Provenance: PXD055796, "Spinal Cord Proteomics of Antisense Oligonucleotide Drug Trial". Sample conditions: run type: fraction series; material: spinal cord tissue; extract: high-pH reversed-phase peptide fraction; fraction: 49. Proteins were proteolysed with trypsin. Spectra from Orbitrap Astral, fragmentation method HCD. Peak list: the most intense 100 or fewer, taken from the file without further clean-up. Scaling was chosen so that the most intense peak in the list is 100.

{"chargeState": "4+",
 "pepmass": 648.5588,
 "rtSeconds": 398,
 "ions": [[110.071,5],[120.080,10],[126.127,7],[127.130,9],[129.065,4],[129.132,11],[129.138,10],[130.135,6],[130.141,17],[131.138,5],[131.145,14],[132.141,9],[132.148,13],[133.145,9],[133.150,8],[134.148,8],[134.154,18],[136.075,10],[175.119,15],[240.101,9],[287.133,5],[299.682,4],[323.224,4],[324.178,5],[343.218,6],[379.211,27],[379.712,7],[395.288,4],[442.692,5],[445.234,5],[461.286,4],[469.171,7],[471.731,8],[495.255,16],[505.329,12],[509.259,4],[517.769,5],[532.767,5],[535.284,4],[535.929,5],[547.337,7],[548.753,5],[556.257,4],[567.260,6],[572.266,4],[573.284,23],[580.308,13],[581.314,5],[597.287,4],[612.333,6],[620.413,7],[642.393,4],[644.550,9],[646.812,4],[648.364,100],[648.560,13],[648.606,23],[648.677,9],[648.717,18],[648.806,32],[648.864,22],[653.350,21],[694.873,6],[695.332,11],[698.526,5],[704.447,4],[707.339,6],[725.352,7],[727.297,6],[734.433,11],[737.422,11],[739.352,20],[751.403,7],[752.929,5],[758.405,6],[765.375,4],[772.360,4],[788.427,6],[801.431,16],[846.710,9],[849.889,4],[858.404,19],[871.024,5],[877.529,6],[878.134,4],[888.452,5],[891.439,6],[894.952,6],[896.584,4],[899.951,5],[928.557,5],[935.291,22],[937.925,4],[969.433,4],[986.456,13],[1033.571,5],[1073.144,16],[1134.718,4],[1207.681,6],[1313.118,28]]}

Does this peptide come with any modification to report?
Yes, a TMTpro tag on the N-terminus.

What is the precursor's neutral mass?
The m/z less the proton mass (1.00728), all multiplied by 4, is 2590.206 Da.

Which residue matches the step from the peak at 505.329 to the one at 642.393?
Delta = 137.064; match: histidine (H) (residue mass 137.059).

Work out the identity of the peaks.
immonium H at 110.07 | immonium F at 120.08 | reporter ion at 126.13 | reporter ion at 127.13 | reporter ion at 129.13 | reporter ion at 129.14 | reporter ion at 130.14 | reporter ion at 130.14 | reporter ion at 131.14 | reporter ion at 131.15 | reporter ion at 132.14 | reporter ion at 132.15 | reporter ion at 133.15 | reporter ion at 133.15 | reporter ion at 134.15 | reporter ion at 134.15 | immonium Y at 136.08 | y1 at 175.12 | y2-NH3 at 287.13 | b4^2+ at 379.21 | b4^2+ iso1 at 379.71 | b2 at 505.33 | b6^2+ at 509.26 | y8-H2O^2+ at 548.75 | b7^2+ at 573.28 | y4 at 580.31 | y4 iso1 at 581.31 | b3 at 642.39 | b8^2+ at 646.81 | prec^4+ at 648.56 | y5 at 695.33 | b10^2+ at 739.35 | y6 at 858.40 | b5 at 888.45 | y7-NH3 at 969.43 | y7 at 986.46

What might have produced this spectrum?
1) (tmtpro)-TVHDMEQFGQQQYDIYER [99%]

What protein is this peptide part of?
Plakophilin-4 (PKP4, Q99569), residues 357 to 374.

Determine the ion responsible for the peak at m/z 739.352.
m/z: 739.352 | Ion: b10^2+ | Description: the first 10 residues (TVHDMEQFGQ), charge 2+

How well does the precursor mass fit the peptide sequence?
Calculated m/z: 648.5593; error: -0.8 ppm.

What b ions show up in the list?
b2, b3, b4, b5, b6, b7, b8 and b10.